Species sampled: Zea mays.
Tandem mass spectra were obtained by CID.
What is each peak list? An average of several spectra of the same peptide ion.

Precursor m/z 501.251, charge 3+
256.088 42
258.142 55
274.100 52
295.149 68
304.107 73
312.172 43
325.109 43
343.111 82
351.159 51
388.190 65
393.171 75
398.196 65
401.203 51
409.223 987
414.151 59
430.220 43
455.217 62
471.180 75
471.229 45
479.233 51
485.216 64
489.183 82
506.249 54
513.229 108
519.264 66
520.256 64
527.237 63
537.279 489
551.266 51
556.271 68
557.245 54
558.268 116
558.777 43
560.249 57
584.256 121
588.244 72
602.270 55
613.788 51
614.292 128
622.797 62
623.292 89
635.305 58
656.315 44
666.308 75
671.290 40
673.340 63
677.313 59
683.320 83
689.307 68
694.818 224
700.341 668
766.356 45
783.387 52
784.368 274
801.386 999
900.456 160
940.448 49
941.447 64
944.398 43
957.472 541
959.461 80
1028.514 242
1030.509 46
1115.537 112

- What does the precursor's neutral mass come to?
  Take the m/z, subtract 1.00728, multiply what remains by 3, and you get 1500.731 Da.

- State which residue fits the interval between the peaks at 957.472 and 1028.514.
  The residue mass of alanine (A) is 71.037, which matches the gap of 71.042.

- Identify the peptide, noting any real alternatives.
  1) LGSESAGVTYQPHR (almost certain, 99%)

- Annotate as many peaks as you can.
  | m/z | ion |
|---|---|
| 256.088 | int. GSE-H2O |
| 258.142 | b3 |
| 274.100 | int. GSE |
| 295.149 | y2-NH3 |
| 304.107 | int. SES |
| 312.172 | y2 |
| 393.171 | int. TYQ |
| 409.223 | y3 |
| 506.249 | y9-NH3^2 |
| 519.264 | y4-H2O |
| 520.256 | y4-NH3 |
| 527.237 | b6-H2O |
| 537.279 | y4 |
| 558.268 | y10^2 |
| 558.777 | y10^2+i |
| 584.256 | b7-H2O |
| 602.270 | b7 |
| 613.788 | y11-H2O^2 |
| 622.797 | y11^2 |
| 623.292 | y11^2+i |
| 666.308 | y12^2 |
| 683.320 | b8-H2O |
| 694.818 | y13^2 |
| 700.341 | y5 |
| 784.368 | b9-H2O |
| 801.386 | y6 |
| 900.456 | y7 |
| 940.448 | y8-NH3 |
| 957.472 | y8 |
| 1028.514 | y9 |
| 1115.537 | y10 |